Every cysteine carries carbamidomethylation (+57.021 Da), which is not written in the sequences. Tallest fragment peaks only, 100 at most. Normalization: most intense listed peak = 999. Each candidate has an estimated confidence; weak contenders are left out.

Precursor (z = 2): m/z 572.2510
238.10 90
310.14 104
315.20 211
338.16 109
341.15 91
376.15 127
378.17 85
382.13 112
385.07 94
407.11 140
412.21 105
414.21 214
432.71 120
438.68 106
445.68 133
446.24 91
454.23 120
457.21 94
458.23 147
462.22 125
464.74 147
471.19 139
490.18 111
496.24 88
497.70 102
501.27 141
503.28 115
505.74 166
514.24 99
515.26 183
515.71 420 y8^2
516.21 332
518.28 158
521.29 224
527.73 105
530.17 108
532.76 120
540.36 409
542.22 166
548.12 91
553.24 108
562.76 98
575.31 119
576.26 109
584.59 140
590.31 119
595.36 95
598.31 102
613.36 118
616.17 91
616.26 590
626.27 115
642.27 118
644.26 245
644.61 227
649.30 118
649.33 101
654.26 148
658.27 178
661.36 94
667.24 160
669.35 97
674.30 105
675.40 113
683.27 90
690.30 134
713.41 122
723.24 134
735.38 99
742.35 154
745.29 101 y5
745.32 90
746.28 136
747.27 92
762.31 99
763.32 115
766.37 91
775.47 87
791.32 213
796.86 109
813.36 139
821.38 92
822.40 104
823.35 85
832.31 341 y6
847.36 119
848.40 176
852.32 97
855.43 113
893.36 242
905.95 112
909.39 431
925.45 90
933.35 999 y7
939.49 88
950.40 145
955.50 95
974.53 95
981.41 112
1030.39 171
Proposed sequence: LPTSCSYCR [0.90]
Mass error: +2.3 ppm; Backbone bonds with an ion: 4 of 8; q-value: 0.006; Source protein: Protein BZZ1 (bzz1, Q09746); Protein positions: 407-415; Taxon: Schizosaccharomyces pombe; Precursor neutral mass: 1142.487 Da; Order not shown by the fragments: C5-R9

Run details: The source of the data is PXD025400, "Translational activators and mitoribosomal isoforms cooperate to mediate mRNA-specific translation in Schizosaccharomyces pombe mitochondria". Organism: Schizosaccharomyces pombe 927. Sample details: material: mitochondria; extract: anti-cMyc immunoprecipitate. Digestion: trypsin. Spectrometer: timsTOF Pro.